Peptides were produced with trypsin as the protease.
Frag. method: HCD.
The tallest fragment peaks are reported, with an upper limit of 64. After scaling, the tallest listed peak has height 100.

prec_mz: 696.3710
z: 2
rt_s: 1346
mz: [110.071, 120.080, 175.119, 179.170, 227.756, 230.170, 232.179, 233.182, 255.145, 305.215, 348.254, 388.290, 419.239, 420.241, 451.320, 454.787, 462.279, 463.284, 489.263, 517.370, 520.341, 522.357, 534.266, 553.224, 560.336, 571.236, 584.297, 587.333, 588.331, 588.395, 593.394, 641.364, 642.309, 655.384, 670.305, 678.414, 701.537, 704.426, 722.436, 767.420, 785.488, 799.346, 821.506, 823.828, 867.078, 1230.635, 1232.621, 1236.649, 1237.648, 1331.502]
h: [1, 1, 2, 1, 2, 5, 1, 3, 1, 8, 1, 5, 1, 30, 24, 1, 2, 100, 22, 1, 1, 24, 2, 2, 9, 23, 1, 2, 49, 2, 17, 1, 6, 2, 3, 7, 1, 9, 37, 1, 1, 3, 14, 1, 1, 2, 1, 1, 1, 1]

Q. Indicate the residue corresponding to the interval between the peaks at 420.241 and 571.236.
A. Delta = 150.995; match: cysteine (C) with trioxidation (residue mass 150.994).

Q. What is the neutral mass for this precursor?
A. Result 1390.727 Da; calc: (m/z − 1.00728) × 2.

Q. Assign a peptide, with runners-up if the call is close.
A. (+304.21)-DC(+47.98)VEAAK(+304.21)
Confidence: probable, 90%

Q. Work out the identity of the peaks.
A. 305.215 is whole tag, 420.241 is b1, 451.320 is y1, 522.357 is y2, 553.224 is b2-H2O, 571.236 is b2, 593.394 is y3, 642.309 is a3, 670.305 is b3, 704.426 is y4-H2O, 722.436 is y4, 799.346 is b4, 821.506 is y5

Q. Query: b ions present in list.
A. b1, b2, b3 and b4.